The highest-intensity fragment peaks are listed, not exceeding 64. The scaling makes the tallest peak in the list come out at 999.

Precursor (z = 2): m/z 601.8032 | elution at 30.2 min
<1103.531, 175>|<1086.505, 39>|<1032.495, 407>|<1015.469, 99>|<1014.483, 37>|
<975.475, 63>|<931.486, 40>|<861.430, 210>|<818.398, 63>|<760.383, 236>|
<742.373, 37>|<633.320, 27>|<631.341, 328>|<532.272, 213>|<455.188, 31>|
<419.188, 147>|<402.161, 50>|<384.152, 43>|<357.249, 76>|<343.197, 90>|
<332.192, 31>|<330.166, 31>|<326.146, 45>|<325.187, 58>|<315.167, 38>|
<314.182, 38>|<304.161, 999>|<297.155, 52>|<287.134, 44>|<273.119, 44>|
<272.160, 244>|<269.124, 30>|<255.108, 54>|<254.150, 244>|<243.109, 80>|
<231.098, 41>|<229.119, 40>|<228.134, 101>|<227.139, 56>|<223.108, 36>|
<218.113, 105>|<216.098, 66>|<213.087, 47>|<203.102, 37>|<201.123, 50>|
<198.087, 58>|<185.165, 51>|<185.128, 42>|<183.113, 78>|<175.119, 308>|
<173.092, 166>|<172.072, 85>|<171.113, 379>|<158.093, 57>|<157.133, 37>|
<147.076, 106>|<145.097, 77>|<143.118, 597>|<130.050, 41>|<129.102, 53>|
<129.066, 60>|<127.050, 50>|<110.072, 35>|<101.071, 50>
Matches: {"VAGNTEVLDER": "almost certain, 99%"}
Mods: none
Precursor mass error: -1.7 ppm
Share of listed intensity explained: 72%
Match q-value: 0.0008
Taxon: Synechococcus elongatus
Residues the ladder does not order: none
Peak assignments: 101.07 = int. AG-28, 129.07 = int. AG, 143.12 = a2, 158.09 = y1-17, 171.11 = b2, 172.07 = int. GN, 175.12 = y1, 198.09 = int. NT-18, 201.12 = int. EV-28, 203.10 = int. TE-28, 213.09 = int. TE-18, 216.10 = int. NT, 228.13 = b3, 229.12 = int. EV, 231.10 = int. TE, 243.11 = int. AGN, 255.11 = int. GNT-18, 273.12 = int. GNT, 287.13 = y2-17, 304.16 = y2, 330.17 = int. TEV, 402.16 = y3-17, 419.19 = y3, 532.27 = y4, 631.34 = y5, 742.37 = y6-18, 760.38 = y6, 861.43 = y7, 975.48 = y8, 1014.48 = y9-18, 1015.47 = y9-17, 1032.50 = y9, 1086.51 = y10-17, 1103.53 = y10

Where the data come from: The sample derives from Synechococcus elongatus PCC 7942 = FACHB-805. Isolated thylakoid membranes digested in-solution with trypsin (Rapigest, ammonium bicarbonate), C18 StageTip desalting; nanoLC-MS/MS on a Q Exactive in data-dependent top-10 mode; label-free quantification in Progenesis QI. Sample conditions: strain: PCC 7942; material: isolated thylakoid membranes; genotype: wild type; medium: BG11; treatment: growth light (40 µmol photons m-2 s-1); time: 14 days. Proteins were proteolysed with trypsin. The peptides were measured on Q Exactive.